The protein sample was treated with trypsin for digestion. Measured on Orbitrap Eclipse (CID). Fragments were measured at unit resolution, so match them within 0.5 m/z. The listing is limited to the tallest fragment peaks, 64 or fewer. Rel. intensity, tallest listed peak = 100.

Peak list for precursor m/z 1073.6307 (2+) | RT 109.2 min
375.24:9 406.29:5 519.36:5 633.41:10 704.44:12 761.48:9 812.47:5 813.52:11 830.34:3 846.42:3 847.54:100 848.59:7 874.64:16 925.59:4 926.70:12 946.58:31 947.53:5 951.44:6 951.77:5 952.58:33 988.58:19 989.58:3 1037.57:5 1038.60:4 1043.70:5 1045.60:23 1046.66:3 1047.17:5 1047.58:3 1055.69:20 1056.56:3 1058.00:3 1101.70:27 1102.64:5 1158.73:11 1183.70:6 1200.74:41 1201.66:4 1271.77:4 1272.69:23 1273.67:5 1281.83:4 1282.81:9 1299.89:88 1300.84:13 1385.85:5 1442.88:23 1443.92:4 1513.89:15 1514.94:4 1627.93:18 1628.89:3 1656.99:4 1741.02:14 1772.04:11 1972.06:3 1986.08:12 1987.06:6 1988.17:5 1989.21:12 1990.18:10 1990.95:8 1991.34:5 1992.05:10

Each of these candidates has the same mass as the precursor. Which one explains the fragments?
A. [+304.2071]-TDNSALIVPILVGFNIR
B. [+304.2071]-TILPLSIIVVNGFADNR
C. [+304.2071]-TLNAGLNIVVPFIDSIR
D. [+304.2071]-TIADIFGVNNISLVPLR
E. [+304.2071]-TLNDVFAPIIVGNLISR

[+304.2071]-TLNAGLNIVVPFIDSIR, option C. Matched b and y ions stand at 4 for A, 6 for B, 24 for C, 5 for D and 11 for E.

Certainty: 0.99
Fragment annotation:
y3 375.24
b1 406.29
b2 519.36
b3 633.41
b4 704.44
b5 761.48
a6 846.42
y7 847.54
y7 13C 848.59
b6 874.64
y8 946.58
y8 13C 947.53
b7 988.58
b7 13C 989.58
y9 1045.60
y9 13C 1046.66
b8 1101.70
b8 13C 1102.64
y10 1158.73
b9-NH3 1183.70
b9 1200.74
b9 13C 1201.66
a10 1271.77
y11 1272.69
y11 13C 1273.67
b10-H2O 1281.83
b10-NH3 1282.81
b10 1299.89
b10 13C 1300.84
y12 1385.85
y13 1442.88
y13 13C 1443.92
y14 1513.89
y14 13C 1514.94
y15 1627.93
y15 13C 1628.89
b13 1656.99
y16 1741.02
b14 1772.04
b16 1972.06